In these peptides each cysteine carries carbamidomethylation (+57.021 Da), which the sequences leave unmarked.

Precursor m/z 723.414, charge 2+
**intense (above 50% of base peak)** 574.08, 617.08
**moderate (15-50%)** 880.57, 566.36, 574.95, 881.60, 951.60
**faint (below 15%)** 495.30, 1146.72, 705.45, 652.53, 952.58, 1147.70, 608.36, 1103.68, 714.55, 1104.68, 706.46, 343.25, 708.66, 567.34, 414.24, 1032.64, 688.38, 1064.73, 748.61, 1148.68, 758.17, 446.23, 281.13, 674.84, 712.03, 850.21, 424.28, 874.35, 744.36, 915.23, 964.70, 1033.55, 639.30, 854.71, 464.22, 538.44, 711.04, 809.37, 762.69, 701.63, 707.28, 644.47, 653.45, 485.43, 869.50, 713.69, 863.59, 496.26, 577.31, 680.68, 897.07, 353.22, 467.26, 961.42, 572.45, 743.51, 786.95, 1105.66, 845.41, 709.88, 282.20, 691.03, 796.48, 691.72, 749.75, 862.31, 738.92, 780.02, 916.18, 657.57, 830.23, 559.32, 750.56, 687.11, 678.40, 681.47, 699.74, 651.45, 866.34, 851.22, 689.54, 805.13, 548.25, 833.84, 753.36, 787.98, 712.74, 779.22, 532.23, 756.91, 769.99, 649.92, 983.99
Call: AAAPALAPAQVAAPAR
Probability correct: 99%
Modifications: none
Monoisotopic mass: 1444.8150 Da
Explained intensity: 42%
Cleavages seen: 8 of 15
Species: Chlamydomonas reinhardtii
Observed mass: 1444.813 Da
Stretches of unproven order: P4-A5, P8-V11, P14-R16
Annotated peaks:
m/z 343.25: y3
m/z 414.24: y4
m/z 485.43: y5
m/z 495.30: b6
m/z 496.26: b6 iso1
m/z 538.44: a7
m/z 566.36: b7
m/z 617.08: y13²⁺
m/z 652.53: y14²⁺
m/z 845.41: b10-NH3
m/z 863.59: y9-NH3
m/z 880.57: y9
m/z 881.60: y9 iso1
m/z 951.60: y10
m/z 952.58: y10 iso1
m/z 1032.64: b12
m/z 1033.55: b12 iso1
m/z 1064.73: y11
m/z 1103.68: b13
m/z 1104.68: b13 iso1

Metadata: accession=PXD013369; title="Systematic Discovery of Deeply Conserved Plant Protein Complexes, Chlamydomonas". Organism of origin: Chlamydomonas reinhardtii. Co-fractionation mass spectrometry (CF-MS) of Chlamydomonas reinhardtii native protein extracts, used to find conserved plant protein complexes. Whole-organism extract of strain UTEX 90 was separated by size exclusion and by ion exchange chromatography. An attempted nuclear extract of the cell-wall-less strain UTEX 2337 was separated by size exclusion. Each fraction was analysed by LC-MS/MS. Sample conditions: run type: fraction series; strain: UTEX 2337 (cell wall-less); material: whole cells; extract: nuclear extract (CelLytic PN kit); method: size exclusion fractionation (BioSep-SEC-s4000), Orbitrap Fusion; fraction: 27. Digestion was done with trypsin. Fragment m/z values are accurate only to about 0.5.